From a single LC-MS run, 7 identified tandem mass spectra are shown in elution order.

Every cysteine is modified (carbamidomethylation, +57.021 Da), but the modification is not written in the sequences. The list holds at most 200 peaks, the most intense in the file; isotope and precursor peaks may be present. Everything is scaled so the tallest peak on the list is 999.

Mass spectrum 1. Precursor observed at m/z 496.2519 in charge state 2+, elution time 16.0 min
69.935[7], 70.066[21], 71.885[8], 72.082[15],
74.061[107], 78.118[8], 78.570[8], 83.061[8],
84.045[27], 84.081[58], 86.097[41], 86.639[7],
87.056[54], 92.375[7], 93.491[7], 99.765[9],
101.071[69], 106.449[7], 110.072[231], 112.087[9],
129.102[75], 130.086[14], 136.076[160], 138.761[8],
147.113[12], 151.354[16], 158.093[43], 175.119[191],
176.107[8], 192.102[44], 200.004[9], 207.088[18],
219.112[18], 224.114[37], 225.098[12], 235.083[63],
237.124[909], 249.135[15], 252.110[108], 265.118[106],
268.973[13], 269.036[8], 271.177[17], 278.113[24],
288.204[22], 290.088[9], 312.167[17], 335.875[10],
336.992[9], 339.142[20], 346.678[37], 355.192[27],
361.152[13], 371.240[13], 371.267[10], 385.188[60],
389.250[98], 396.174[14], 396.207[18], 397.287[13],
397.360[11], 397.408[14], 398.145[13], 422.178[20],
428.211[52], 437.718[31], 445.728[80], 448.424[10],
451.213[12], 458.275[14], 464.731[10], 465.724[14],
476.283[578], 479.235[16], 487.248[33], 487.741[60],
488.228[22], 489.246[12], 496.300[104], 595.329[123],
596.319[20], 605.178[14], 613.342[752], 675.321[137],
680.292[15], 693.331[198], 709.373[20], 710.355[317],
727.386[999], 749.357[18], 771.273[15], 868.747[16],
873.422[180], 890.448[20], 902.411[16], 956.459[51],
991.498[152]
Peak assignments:
* 175.12 = y1
* 288.20 = y2
* 389.25 = y3
* 476.28 = y4
* 613.34 = y5
* 727.39 = y6
* 890.45 = y7
* 445.73 = y7^2
* 265.12 = b2
* 158.09 = y1-17
* 271.18 = y2-17
* 371.24 = y3-18
* 458.28 = y4-18
* 595.33 = y5-18
* 596.32 = y5-17
* 709.37 = y6-18
* 710.36 = y6-17
* 355.19 = y6-18^2
* 873.42 = y7-17
* 361.15 = b3-18
* 74.06 = a1
* 237.12 = a2
* 487.25 = parent-18^2
* 487.74 = parent-17^2
* 991.50 = parent
* 207.09 = int(HS-18)
* 224.11 = int(NH-28)
* 225.10 = int(HS)
* 252.11 = int(NH)
* 278.11 = int(YN)
* 339.14 = int(NHS)
* 86.10 = immonium L/I
* 87.06 = immonium N
* 110.07 = immonium H
* 112.09 = immonium R-17
* 136.08 = immonium Y
Call: TYNHSTLR [99%]

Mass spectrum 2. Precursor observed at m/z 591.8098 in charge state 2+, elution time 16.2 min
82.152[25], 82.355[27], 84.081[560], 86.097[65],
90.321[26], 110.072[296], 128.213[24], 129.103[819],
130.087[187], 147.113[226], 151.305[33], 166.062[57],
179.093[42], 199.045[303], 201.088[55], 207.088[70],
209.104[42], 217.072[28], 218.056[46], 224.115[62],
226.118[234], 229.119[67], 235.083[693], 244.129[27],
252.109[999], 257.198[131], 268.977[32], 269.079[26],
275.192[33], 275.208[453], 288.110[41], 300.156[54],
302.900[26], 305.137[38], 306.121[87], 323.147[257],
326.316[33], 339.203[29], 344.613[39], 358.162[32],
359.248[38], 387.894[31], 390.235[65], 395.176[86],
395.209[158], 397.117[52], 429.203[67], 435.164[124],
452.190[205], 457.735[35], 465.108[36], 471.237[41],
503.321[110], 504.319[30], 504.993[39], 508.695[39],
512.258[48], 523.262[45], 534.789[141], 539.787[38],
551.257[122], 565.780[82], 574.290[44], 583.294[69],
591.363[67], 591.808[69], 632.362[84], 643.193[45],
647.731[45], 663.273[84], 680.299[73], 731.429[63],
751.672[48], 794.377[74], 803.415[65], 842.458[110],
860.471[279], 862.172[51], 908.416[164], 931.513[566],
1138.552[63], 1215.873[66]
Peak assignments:
* 147.11 = y1
* 275.21 = y2
* 390.24 = y3
* 503.32 = y4
* 632.36 = y5
* 731.43 = y6
* 860.47 = y7
* 931.51 = y8
* 534.79 = y9^2
* 252.11 = b2
* 323.15 = b3
* 452.19 = b4
* 551.26 = b5
* 680.30 = b6
* 908.42 = b8
* 129.10 = y1-18
* 130.09 = y1-17
* 257.20 = y2-18
* 842.46 = y7-18
* 235.08 = b2-17
* 305.14 = b3-18
* 306.12 = b3-17
* 435.16 = b4-17
* 663.27 = b6-17
* 224.12 = a2
* 523.26 = a5
* 583.29 = parent-17^2
* 591.81 = parent^2
* 201.09 = int(AE)
* 209.10 = int(HA)
* 229.12 = int(EV)
* 244.13 = int(DK)
* 300.16 = int(AEV)
* 358.16 = int(EVE)
* 84.08 = immonium K-17
* 86.10 = immonium L/I
* 110.07 = immonium H
Call: NHAEVELDKK [99%]

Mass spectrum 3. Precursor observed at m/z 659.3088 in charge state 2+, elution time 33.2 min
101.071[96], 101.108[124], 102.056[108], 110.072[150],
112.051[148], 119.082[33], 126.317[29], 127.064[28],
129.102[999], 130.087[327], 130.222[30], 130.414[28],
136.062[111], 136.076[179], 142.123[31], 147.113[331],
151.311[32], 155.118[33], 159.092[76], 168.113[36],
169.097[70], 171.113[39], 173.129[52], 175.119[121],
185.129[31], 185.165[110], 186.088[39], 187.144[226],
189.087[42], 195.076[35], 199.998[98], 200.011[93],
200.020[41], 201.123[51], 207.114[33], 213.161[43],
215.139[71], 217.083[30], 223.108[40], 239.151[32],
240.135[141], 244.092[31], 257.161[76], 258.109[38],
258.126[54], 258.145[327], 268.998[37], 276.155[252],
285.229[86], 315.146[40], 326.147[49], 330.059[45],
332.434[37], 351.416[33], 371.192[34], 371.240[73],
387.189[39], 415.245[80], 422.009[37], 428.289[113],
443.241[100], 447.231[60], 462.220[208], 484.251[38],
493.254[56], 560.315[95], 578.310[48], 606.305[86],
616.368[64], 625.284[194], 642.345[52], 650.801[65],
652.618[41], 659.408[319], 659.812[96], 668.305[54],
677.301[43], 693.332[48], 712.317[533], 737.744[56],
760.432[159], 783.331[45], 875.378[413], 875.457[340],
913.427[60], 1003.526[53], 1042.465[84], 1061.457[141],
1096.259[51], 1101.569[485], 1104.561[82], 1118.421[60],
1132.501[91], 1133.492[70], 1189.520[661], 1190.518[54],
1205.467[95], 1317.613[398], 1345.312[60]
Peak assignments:
* 147.11 = y1
* 276.16 = y2
* 462.22 = y4
* 625.28 = y5
* 712.32 = y6
* 875.38 = y7
* 1061.46 = y8
* 1132.50 = y9
* 1189.52 = y10
* 257.16 = b3
* 443.24 = b4
* 606.31 = b5
* 693.33 = b6
* 913.43 = b8
* 1042.47 = b9
* 129.10 = y1-18
* 130.09 = y1-17
* 258.15 = y2-18
* 387.19 = y3-18
* 168.11 = b2-18
* 169.10 = b2-17
* 239.15 = b3-18
* 240.14 = b3-17
* 101.11 = a1
* 415.25 = a4
* 578.31 = a5
* 650.80 = parent-17^2
* 1317.61 = parent
* 258.13 = int(AW)
* 315.15 = int(GAW)
* 102.06 = immonium E
* 136.08 = immonium Y
* 159.09 = immonium W
* 1190.52 = y10 M+1
Call: KGAWYSYGEEK [99%]

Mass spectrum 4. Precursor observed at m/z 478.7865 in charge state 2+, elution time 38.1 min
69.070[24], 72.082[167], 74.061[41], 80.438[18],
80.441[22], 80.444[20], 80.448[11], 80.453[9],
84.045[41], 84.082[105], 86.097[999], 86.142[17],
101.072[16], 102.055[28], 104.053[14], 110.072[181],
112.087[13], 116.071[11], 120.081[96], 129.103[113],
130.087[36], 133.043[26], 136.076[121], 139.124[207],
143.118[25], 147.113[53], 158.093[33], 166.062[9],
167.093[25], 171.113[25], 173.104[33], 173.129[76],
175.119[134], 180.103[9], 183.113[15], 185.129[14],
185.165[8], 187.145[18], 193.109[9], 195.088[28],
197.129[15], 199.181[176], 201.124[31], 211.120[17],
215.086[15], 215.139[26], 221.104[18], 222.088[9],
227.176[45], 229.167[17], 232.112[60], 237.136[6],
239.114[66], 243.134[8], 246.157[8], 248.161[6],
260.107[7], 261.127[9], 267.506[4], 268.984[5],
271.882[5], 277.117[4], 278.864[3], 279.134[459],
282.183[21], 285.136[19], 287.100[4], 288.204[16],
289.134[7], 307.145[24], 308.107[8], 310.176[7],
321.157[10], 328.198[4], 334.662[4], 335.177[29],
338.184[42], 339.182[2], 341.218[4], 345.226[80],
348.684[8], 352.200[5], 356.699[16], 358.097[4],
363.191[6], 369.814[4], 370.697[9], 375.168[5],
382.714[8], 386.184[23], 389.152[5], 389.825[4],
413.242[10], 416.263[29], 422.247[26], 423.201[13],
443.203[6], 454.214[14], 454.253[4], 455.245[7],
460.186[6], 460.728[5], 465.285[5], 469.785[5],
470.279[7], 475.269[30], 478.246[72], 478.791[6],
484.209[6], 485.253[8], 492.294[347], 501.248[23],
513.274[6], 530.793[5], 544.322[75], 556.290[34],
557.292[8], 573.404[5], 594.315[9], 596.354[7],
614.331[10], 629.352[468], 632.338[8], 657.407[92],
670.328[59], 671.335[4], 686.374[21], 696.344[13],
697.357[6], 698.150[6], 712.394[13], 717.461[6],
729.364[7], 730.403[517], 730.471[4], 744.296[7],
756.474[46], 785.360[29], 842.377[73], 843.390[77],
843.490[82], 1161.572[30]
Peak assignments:
* 175.12 = y1
* 288.20 = y2
* 345.23 = y3
* 492.29 = y4
* 629.35 = y5
* 730.40 = y6
* 843.49 = y7
* 422.25 = y7^2
* 227.18 = b2
* 465.29 = b4
* 158.09 = y1-17
* 328.20 = y3-17
* 475.27 = y4-17
* 712.39 = y6-18
* 356.70 = y6-18^2
* 413.24 = y7-18^2
* 199.18 = a2
* 469.79 = parent-18^2
* 470.28 = parent-17^2
* 478.79 = parent^2
* 187.15 = int(LT-28)
* 197.13 = int(LT-18)
* 211.12 = int(TH-28)
* 215.14 = int(LT)
* 221.10 = int(TH-18)
* 239.11 = int(TH)
* 285.14 = int(HF)
* 352.20 = int(LTH)
* 386.18 = int(THF)
* 443.20 = int(THFG)
* 455.25 = int(HFGI)
* 74.06 = immonium T
* 86.10 = immonium L/I
* 110.07 = immonium H
* 112.09 = immonium R-17
* 120.08 = immonium F
Call: LLTHFGIR [99%]
Another precursor seems to contribute: IGDNAFYR, charge 2, m/z 478.24; its peaks: b2 171.11, y2 338.18, y3 485.25, y4 556.29, y5 670.33, y6 785.36, y7 842.38

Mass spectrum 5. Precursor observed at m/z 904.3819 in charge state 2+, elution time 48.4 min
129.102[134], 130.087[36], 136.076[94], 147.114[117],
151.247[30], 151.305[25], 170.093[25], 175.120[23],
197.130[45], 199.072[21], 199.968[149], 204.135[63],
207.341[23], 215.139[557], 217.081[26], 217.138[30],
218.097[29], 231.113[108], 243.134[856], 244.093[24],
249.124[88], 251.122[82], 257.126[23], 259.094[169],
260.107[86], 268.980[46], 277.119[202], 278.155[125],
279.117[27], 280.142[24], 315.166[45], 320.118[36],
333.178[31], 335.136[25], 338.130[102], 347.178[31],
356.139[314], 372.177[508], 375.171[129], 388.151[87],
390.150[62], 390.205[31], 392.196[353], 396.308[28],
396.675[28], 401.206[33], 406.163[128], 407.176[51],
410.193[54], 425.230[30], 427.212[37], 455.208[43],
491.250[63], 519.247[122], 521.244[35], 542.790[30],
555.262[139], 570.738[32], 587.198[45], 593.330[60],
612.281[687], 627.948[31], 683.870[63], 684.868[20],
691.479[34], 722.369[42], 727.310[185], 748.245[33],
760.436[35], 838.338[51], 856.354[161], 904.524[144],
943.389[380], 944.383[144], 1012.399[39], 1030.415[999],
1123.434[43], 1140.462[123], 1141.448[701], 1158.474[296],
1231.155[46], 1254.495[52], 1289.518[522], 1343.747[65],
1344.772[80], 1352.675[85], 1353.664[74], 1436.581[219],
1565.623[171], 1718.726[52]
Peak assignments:
* 147.11 = y1
* 278.16 = y2
* 392.20 = y3
* 555.26 = y4
* 612.28 = y5
* 727.31 = y6
* 856.35 = y7
* 943.39 = y8
* 1030.42 = y9
* 1158.47 = y10
* 1289.52 = y11
* 1436.58 = y12
* 1565.62 = y13
* 243.13 = b2
* 372.18 = b3
* 519.25 = b4
* 129.10 = y1-18
* 130.09 = y1-17
* 375.17 = y3-17
* 838.34 = y7-18
* 1012.40 = y9-18
* 1140.46 = y10-18
* 1141.45 = y10-17
* 570.74 = y10-18^2
* 215.14 = a2
* 491.25 = a4
* 199.07 = int(SE-18)
* 217.08 = int(SE)
* 249.12 = int(EF-28)
* 251.12 = int(FM-28)
* 259.09 = int(EE)
* 260.11 = int(MQ)
* 277.12 = int(EF)
* 279.12 = int(FM)
* 335.14 = int(GYN)
* 388.15 = int(EEF-18)
* 406.16 = int(EEF)
* 407.18 = int(FMQ)
* 136.08 = immonium Y
Call: LEEFMQSSEDGYNMK [99%]

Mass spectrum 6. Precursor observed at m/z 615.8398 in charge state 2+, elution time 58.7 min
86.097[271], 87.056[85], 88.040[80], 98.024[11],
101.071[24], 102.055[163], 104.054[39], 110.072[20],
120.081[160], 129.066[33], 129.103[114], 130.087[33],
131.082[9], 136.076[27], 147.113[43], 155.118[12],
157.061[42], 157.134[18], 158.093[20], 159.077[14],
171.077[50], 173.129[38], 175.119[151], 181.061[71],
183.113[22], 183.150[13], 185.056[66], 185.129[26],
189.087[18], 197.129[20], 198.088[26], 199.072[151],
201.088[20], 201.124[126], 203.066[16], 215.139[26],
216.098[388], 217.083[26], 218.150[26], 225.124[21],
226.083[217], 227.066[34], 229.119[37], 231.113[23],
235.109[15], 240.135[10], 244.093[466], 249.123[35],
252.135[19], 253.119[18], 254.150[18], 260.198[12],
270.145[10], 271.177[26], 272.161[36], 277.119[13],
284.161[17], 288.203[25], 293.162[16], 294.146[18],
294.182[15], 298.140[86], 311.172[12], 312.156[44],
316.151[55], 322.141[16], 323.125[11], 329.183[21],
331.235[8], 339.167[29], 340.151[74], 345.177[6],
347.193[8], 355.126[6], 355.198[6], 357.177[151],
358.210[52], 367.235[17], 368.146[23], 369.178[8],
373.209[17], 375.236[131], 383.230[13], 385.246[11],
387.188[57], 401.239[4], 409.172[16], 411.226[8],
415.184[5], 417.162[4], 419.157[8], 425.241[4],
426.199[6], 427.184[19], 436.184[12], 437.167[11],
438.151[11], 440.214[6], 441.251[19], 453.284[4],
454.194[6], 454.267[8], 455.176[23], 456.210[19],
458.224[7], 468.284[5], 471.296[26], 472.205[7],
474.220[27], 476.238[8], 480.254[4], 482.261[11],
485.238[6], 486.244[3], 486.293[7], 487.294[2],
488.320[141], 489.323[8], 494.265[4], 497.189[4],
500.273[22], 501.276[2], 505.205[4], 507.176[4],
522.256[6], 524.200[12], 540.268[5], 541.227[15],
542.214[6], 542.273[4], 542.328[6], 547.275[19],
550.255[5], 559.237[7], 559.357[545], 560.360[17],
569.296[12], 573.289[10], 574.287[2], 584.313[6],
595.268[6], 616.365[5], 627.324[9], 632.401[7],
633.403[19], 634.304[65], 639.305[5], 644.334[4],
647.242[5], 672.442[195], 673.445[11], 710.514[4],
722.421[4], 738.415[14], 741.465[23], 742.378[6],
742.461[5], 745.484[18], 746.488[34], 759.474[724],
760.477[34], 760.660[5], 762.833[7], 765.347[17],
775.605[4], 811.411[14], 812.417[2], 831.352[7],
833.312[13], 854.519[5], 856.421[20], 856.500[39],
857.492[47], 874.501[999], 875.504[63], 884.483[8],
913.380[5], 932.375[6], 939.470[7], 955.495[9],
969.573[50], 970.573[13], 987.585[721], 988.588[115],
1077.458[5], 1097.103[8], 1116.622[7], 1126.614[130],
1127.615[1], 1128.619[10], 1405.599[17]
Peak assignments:
* 175.12 = y1
* 288.20 = y2
* 375.24 = y3
* 488.32 = y4
* 559.36 = y5
* 672.44 = y6
* 759.47 = y7
* 874.50 = y8
* 987.59 = y9
* 1116.62 = y10
* 244.09 = b2
* 357.18 = b3
* 472.21 = b4
* 559.24 = b5
* 158.09 = y1-17
* 271.18 = y2-17
* 358.21 = y3-17
* 471.30 = y4-17
* 542.33 = y5-17
* 741.47 = y7-18
* 969.57 = y9-18
* 226.08 = b2-18
* 227.07 = b2-17
* 339.17 = b3-18
* 340.15 = b3-17
* 454.19 = b4-18
* 455.18 = b4-17
* 541.23 = b5-18
* 542.21 = b5-17
* 87.06 = a1
* 216.10 = a2
* 329.18 = a3
* 157.13 = int(IA-28)
* 173.13 = int(SI-28)
* 183.11 = int(SI-18)
* 185.06 = int(DS-18)
* 185.13 = int(IA)
* 201.12 = int(SI)
* 203.07 = int(DS)
* 229.12 = int(LD)
* 254.15 = int(SIA-18)
* 272.16 = int(SIA)
* 298.14 = int(LDS-18)
* 316.15 = int(LDS)
* 385.25 = int(SIAL)
* 387.19 = int(DSIA)
* 86.10 = immonium L/I
* 88.04 = immonium D
* 102.06 = immonium E
* 489.32 = y4 M+1
* 560.36 = y5 M+1
* 673.45 = y6 M+1
* 760.48 = y7 M+1
* 875.50 = y8 M+1
* 970.57 = y9-18 M+1
* 988.59 = y9 M+1
Call: NELDSIALSIR [99%]

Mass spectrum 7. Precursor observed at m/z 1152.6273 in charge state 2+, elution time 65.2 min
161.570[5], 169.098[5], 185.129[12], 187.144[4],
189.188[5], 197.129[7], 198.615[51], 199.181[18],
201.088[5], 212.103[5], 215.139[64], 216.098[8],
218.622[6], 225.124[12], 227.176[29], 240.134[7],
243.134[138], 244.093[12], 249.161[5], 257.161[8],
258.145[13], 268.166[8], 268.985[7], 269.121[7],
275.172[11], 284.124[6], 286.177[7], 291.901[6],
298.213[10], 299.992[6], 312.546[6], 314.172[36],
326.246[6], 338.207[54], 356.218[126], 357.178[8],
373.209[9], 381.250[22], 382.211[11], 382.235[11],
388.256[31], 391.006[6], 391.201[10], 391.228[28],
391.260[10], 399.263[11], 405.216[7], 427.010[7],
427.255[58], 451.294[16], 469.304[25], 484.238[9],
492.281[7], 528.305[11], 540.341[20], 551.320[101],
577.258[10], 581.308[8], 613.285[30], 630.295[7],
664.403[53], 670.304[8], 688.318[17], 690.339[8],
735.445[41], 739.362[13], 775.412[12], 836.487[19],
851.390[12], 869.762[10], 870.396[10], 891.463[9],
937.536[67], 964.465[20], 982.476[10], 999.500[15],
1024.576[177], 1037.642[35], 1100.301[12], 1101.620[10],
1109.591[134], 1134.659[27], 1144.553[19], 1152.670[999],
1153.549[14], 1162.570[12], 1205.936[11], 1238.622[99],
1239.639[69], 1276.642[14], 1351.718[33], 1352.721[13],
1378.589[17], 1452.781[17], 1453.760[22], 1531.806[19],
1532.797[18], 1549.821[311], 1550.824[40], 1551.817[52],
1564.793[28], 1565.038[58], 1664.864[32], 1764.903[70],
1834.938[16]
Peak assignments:
* 275.17 = y2
* 388.26 = y3
* 551.32 = y4
* 664.40 = y5
* 735.45 = y6
* 836.49 = y7
* 937.54 = y8
* 1109.59 = y10
* 1238.62 = y11
* 1351.72 = y12
* 1549.82 = y14
* 775.41 = y14^2
* 1764.90 = y16
* 243.13 = b2
* 356.22 = b3
* 469.30 = b4
* 540.34 = b5
* 257.16 = y2-18
* 258.15 = y2-17
* 1531.81 = y14-18
* 225.12 = b2-18
* 338.21 = b3-18
* 451.29 = b4-18
* 215.14 = a2
* 185.13 = int(LA)
* 199.18 = int(II-28)
* 212.10 = int(NP)
* 216.10 = int(TN)
* 227.18 = int(II)
* 268.17 = int(LAT-18)
* 286.18 = int(LAT)
* 298.21 = int(ILA)
* 399.26 = int(ILAT)
* 405.22 = int(YLQ)
* 613.29 = int(PTIEGD)
* 1352.72 = y12 M+1
* 1532.80 = y14-18 M+1
* 1550.82 = y14 M+1
* 1551.82 = y14 M+2
Call: EIILATNPTIEGDTTALYLQK [99%]

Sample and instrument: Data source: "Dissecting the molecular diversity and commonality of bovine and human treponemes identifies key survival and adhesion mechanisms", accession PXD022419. Recorded for this sample: organism: Treponema phagedenis; material: cell pellet. Cleavage enzyme: trypsin. What were the spectra measured on? Q Exactive.